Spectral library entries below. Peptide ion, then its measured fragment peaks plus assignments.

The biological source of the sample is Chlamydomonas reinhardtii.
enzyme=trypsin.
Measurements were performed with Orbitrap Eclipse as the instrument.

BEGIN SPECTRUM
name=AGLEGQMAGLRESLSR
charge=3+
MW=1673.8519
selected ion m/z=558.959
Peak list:
171.113:57 int GL
175.119:49 y1
181.517:208
185.092:30
186.087:40 int GQ
197.128:40
233.095:28
242.150:141 b3
243.134:47 int LE
249.090:41
259.075:30
277.085:51
293.839:22
300.156:36 int GLE
307.603:23
324.310:21
343.197:55 a4
344.128:25
371.192:70 b4
408.126:46
427.746:64
440.391:22
447.710:22
459.262:85 y8++
462.267:34 y4
479.165:25
494.781:113 y9++
513.788:55
516.272:140 y14+++
521.120:22
522.933:26
537.616:122
547.272:32
552.955:52 p-H2O+++
568.202:21
570.330:23
598.841:98
604.342:187
624.330:108 y11++
634.360:104
644.327:32 y12-NH3++
652.841:998 y12++
666.782:22
699.880:60
700.382:69
707.877:37
708.357:121 y13-H2O++
717.362:999 y13++
717.424:95
772.396:23
773.904:76 y14++
783.424:28
802.415:79 y15++
802.917:103 y15++ iso1
854.484:70
884.643:23
901.495:23
971.525:28 y9-NH3
1026.569:34
1308.996:27
1449.129:23
1520.883:23
1553.976:21
1555.419:23
END SPECTRUM
Estimated confidence: 0.99

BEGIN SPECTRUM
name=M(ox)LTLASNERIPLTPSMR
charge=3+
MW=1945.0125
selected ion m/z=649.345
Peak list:
166.076:30
169.133:118
175.119:45 y1
181.516:244
187.144:42
197.128:80 b2-CH4SO
217.137:50
233.132:354 a2
245.132:73
250.349:27
253.624:28
261.126:259 b2
321.918:28
344.163:31 b3-H2O
362.174:92 b3
401.218:54 y7++
482.455:29
516.760:39 b9++
535.811:45 y9++
538.404:30
572.088:33
600.331:41 y10++
606.325:29
617.214:29
628.012:155 p-CH4SO+++
628.346:217 p-CH4SO+++ iso1
643.342:127 p-H2O+++
657.326:28
657.354:54 y11++
689.540:29
690.583:30
700.584:28
700.869:257 y12++
708.866:52
709.369:57
710.912:30
712.385:45
722.367:26
727.817:28
733.509:37
736.388:382 y13++
744.385:111
756.860:32
768.928:37
784.425:36
792.929:380 y14++
800.928:76
801.428:189 y7
806.440:27
819.452:76
821.441:51
834.448:152 y15-H2O++
843.453:999 y15++
848.949:43
851.450:145
899.993:89 y16++
904.352:29
904.989:149
908.494:39
914.513:39 y8
1094.285:31
1173.975:28
1513.837:29
1961.843:33
END SPECTRUM
Estimated confidence: 0.99